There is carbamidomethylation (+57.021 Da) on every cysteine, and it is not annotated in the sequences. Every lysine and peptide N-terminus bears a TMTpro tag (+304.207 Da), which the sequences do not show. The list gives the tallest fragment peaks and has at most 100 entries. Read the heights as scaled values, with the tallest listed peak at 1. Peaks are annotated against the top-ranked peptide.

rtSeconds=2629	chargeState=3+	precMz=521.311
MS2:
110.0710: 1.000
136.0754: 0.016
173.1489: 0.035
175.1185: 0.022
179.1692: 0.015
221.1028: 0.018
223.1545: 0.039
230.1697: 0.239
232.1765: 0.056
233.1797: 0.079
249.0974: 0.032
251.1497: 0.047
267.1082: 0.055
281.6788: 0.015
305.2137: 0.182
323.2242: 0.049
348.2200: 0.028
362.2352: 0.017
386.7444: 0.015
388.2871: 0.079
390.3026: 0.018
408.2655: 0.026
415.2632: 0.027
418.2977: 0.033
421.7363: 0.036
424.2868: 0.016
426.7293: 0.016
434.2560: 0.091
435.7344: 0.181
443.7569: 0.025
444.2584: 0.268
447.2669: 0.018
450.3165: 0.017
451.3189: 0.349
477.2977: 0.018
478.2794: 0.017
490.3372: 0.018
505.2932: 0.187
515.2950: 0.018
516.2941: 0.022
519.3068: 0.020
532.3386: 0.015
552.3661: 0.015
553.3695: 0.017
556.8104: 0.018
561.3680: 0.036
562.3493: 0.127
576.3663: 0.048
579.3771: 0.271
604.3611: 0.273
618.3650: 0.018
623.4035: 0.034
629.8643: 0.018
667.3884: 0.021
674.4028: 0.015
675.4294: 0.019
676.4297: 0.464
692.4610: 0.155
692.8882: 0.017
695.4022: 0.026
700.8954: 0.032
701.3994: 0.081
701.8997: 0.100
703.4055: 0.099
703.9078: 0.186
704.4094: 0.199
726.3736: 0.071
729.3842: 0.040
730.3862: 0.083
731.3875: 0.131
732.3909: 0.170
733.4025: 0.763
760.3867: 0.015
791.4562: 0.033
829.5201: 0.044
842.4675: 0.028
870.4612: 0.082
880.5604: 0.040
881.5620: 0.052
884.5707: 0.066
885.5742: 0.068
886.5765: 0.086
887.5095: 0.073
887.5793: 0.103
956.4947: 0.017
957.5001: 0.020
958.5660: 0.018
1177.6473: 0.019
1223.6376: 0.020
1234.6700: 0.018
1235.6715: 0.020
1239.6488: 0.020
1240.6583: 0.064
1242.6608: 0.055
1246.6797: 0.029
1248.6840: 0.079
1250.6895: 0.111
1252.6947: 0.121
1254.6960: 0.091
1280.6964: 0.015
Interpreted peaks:
110.0710: imm(H)
223.1545: internal-HL-CO
249.0974: internal-EH-H2O
251.1497: internal-HL
267.1082: internal-EH
281.6788: y2-NH3++
305.2137: whole tag
415.2632: y4++
426.7293: b5-H2O++
434.2560: b1
435.7344: b5++
451.3189: y1
477.2977: a2
505.2932: b2
561.3680: y2-H2O
562.3493: y2-NH3
576.3663: a3
579.3771: y2
604.3611: b3
675.4294: y3-NH3
692.4610: y3
733.4025: b4
829.5201: y4
842.4675: a5
870.4612: b5
958.5660: y5
Suggested sequence: EAVEHLQK
How sure: very strong
PTMs: only the fixed ones | Elemental formula: C57[13C]14H118N14[15N]4O20 | Explained intensity: 49% | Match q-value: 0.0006 | Protein's organism: Homo sapiens | Observed mass: 1560.911 Da

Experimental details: Organism(s): Homo sapiens. Cleavage enzyme: trypsin. Instrument: Orbitrap Exploris 480 (fragmentation by HCD).